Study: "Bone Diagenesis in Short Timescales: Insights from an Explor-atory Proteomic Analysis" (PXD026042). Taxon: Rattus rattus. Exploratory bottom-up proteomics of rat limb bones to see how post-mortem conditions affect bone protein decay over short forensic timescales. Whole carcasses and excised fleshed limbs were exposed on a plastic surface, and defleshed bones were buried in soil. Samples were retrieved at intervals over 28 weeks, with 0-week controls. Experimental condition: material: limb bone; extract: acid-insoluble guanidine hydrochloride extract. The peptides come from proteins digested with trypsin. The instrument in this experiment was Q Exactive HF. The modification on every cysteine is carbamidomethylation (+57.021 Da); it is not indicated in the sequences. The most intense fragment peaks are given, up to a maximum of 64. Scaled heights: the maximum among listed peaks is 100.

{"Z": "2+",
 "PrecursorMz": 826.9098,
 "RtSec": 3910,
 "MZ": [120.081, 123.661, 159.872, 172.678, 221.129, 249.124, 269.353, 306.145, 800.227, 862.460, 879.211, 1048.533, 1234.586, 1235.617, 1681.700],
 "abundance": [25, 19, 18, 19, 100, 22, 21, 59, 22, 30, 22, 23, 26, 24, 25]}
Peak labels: {"862.460": "y7", "1048.533": "y9 +AD", "1234.586": "y11 +GE", "249.124": "b2 +TF", "306.145": "b3 +G", "221.129": "a2", "120.081": "imm(F)"}
Best hit: TFGLGEADCGLRPLF - 0.90
Formula: C74H113N19O22S
Calculated monoisotopic mass: 1651.8028 Da
Error: +1.3 ppm
Matched intensity: 63%
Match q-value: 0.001
Source protein: Prothrombin (F2, P18292)
Position in protein: 324-338
Neutral mass: 1651.805 Da
Peptide ends: one end was not made by the enzyme
Residues the ladder does not order: T1-F2, G5-E6, A7-D8, C9-F15